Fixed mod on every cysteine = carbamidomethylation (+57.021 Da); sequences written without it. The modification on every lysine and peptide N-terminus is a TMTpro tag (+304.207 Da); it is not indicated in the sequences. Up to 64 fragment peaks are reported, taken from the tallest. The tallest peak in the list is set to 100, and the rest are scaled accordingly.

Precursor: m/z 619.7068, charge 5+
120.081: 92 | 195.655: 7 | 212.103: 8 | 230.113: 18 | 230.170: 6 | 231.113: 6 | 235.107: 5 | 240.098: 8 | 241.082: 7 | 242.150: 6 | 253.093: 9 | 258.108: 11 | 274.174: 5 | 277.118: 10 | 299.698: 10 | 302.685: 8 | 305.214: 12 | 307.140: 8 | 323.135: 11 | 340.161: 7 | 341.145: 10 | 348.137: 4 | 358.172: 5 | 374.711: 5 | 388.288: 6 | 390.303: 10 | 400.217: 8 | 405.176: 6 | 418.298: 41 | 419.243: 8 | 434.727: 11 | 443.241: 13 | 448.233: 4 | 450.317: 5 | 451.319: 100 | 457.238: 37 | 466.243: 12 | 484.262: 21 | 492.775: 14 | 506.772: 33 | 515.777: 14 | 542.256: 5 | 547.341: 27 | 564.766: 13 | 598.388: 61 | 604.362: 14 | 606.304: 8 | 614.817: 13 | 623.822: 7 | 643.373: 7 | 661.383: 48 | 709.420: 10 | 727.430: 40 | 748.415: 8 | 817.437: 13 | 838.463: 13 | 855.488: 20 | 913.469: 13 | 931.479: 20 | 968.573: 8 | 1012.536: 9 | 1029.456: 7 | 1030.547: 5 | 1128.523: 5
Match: IEGGSS(+79.97)NVFSMFEQTQIQEFK, 0.98
Formula: C122[13C]14H211N28[15N]4O45PS
Theoretical neutral mass: 3093.5015 Da
Error: -1.3 ppm
Matched intensity: 67%
Backbone bonds with an ion: 12 of 20
Measured neutral mass: 3093.498 Da
Residues the ladder does not order: S6-N7, F9-Q16
Annotation:
120.081: 92 [immonium F] | 195.655: 7 [?] | 212.103: 8 [internal QT-H2O] | 230.113: 18 [internal QT] | 230.170: 6 [?] | 231.113: 6 [?] | 235.107: 5 [internal FS] | 240.098: 8 [internal EQ-H2O] | 241.082: 7 [?] | 242.150: 6 [internal QI] | 253.093: 9 [?] | 258.108: 11 [internal EQ] | 274.174: 5 [?] | 277.118: 10 [internal FE] | 299.698: 10 [y2²⁺] | 302.685: 8 [?] | 305.214: 12 [tag ion] | 307.140: 8 [?] | 323.135: 11 [?] | 340.161: 7 [internal QTQ-H2O] | 341.145: 10 [?] | 348.137: 4 [?] | 358.172: 5 [internal QTQ] | 374.711: 5 [?] | 388.288: 6 [?] | 390.303: 10 [a1] | 400.217: 8 [?] | 405.176: 6 [internal FEQ] | 418.298: 41 [b1] | 419.243: 8 [y4-H2O²⁺] | 434.727: 11 [?] | 443.241: 13 [?] | 448.233: 4 [?] | 450.317: 5 [?] | 451.319: 100 [y1] | 457.238: 37 [?] | 466.243: 12 [?] | 484.262: 21 [?] | 492.775: 14 [?] | 506.772: 33 [?] | 515.777: 14 [?] | 542.256: 5 [?] | 547.341: 27 [b2] | 564.766: 13 [?] | 598.388: 61 [y2] | 604.362: 14 [b3] | 606.304: 8 [?] | 614.817: 13 [?] | 623.822: 7 [?] | 643.373: 7 [b4-H2O] | 661.383: 48 [b4] | 709.420: 10 [y3-H2O] | 727.430: 40 [y3] | 748.415: 8 [b5] | 817.437: 13 [b6-H3PO4] | 838.463: 13 [y4-NH3] | 855.488: 20 [y4] | 913.469: 13 [?] | 931.479: 20 [b7-H3PO4] | 968.573: 8 [y5] | 1012.536: 9 [?] | 1029.456: 7 [b7] | 1030.547: 5 [b8-H3PO4] | 1128.523: 5 [b8]

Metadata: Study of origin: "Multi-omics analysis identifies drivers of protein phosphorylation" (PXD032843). The sample was obtained from Mus musculus. Experimental condition: strain: Collaborative Cross strains (mixed in multiplex); material: heart; treatment: fasted 6 hours; extract: Fe-NTA phosphopeptide enrichment; multiplexed samples: male and female mice of 58 Collaborative Cross strains plus pooled reference. Digestion: trypsin. These are HCD spectra.